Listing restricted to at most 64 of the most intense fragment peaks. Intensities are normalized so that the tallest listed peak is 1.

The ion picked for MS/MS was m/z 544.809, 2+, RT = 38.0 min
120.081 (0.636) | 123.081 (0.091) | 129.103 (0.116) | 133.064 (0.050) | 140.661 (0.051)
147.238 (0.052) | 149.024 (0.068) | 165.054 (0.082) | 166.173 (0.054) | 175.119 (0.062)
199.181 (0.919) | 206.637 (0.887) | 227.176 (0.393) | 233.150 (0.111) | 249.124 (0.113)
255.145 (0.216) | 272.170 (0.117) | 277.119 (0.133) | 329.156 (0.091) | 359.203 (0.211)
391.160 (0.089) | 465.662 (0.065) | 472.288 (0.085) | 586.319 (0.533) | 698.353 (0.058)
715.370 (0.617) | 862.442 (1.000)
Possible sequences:
* LLFENLSPR - 0.99
Modifications: none; Elemental formula: C50H81N13O14; Monoisotopic mass: 1087.6026 Da; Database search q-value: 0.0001; Source protein: Regulator of amino acid metabolism, contains ACT domain protein (PFDSM3638_01350, A0A5C0XN61); Species: Pyrococcus furiosus; Order taken from the database: E4-N5
Peak labels: 862.442 (y7); 199.181 (a2); 120.081 (immonium F); 715.370 (y6); 227.176 (b2); 255.145 (y2-17); 359.203 (y3); 277.119 (internal-FE); 272.170 (y2); 249.124 (internal-FE-28); 391.160 (internal-FEN); 472.288 (y4); 175.119 (y1); 698.353 (y6-17)

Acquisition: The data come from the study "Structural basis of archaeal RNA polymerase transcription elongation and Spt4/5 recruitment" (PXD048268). Organism of origin: Pyrococcus furiosus. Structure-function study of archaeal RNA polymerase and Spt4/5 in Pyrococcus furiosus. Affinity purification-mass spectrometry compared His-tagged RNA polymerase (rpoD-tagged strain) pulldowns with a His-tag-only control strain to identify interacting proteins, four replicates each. Enzymatic digestion was performed using trypsin. The experiment used Q Exactive HF as its mass spectrometer.